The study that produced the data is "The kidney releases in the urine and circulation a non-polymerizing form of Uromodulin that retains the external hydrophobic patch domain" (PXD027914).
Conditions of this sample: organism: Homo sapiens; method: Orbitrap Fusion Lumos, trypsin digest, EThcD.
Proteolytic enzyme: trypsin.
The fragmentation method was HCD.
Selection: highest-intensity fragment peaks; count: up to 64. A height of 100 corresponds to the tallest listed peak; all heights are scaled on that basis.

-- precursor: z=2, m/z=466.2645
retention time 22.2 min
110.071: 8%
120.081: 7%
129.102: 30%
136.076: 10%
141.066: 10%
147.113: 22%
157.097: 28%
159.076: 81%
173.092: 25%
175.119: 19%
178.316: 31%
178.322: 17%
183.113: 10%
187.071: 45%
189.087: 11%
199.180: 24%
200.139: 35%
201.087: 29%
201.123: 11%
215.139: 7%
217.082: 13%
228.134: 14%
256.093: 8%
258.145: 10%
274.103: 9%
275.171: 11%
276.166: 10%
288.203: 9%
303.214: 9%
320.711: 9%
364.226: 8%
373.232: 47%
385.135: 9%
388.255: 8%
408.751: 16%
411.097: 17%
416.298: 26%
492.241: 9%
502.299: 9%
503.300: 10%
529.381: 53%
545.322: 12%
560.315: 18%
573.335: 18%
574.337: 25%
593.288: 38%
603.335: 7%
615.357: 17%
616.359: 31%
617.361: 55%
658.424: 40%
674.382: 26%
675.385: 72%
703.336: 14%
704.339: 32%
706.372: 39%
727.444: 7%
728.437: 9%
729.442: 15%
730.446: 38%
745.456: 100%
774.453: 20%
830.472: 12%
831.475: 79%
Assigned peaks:
y1 +K 147.11
y2 +R 303.21
y3 +L 416.30
y4 +L 529.38
y5 +E 658.42
y6 +S 745.46
y6 2+ 373.23
y7 2+ +A 408.75
b2 +DA 187.07
b3 +S 274.10
y1-H2O 129.10
y5-H2O 2+ 320.71
y6-H2O 727.44
y6-H2O 2+ 364.23
b3-H2O 256.09
b4-H2O 385.14
a2 159.08
First choice: DASELLRK
Chance of being right: 99%
Elemental formula: C39H70N12O14
Calculated monoisotopic mass: 930.5134 Da
Error: +1.1 ppm
Matched intensity: 35%
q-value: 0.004
Measured neutral mass: 930.514 Da
Order not fixed by the main ion series: none
Further peaks fit a co-eluting peptide: VGVTANLQK [z=2] - b2 157.10, y2 275.17, y3 388.26, y4 502.30, y5 573.34, y6 674.38, y8 830.47